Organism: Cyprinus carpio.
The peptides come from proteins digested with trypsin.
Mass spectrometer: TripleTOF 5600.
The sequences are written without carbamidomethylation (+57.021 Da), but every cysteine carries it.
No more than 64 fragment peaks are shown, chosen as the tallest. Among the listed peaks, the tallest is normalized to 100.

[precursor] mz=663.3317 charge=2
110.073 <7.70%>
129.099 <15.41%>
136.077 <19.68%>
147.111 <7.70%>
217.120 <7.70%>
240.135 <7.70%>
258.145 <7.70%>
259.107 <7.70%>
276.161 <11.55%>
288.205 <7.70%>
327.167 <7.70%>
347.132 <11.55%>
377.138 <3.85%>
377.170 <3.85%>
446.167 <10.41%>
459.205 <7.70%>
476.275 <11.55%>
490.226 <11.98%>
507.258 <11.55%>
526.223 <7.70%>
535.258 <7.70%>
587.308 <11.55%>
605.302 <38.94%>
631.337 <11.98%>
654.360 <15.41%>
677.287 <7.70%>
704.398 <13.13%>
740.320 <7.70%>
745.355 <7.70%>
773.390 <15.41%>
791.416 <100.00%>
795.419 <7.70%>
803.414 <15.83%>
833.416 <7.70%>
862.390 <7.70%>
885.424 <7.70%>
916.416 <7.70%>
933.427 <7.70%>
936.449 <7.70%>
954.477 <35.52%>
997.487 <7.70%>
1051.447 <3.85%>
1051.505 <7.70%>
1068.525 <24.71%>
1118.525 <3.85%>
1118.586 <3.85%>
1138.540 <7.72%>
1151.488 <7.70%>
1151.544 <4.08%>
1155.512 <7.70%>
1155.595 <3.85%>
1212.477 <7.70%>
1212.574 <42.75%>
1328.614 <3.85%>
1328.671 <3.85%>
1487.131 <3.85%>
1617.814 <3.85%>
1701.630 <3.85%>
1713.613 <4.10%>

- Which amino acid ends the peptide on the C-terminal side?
  K = lysine.

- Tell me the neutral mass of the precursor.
  Evaluating 2 × (m/z − 1.00728) gives 1324.649 Da.

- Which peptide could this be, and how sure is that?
  IGSNYSVETVEK
How sure: 99%

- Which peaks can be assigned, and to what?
  791.416 is y(7)+ | 1212.574 is y(11)+ | 954.477 is y(8)+ | 1068.525 is y(9)+ | 136.077 is imm Y | 476.275 is y(4)+ | 507.258 is a(5)+ | 587.308 is y(5)-H2O+ | 1138.540 is y(10)-NH3+ | 147.111 is y(1)+ | 240.135 is b(3)-H2O+ | 258.145 is b(3)+ | 535.258 is b(5)+ | 933.427 is b(9)-H2O+ | 1051.505 is y(9)-NH3+

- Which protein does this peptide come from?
  Sulfide:quinone oxidoreductase, mitochondrial (LOC109109435, A0A8C1NLJ8), residues 193 to 204.

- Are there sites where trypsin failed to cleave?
  No.

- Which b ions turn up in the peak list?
  b3 and b5.

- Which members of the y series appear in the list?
  y1, y4, y7, y8, y9 and y11.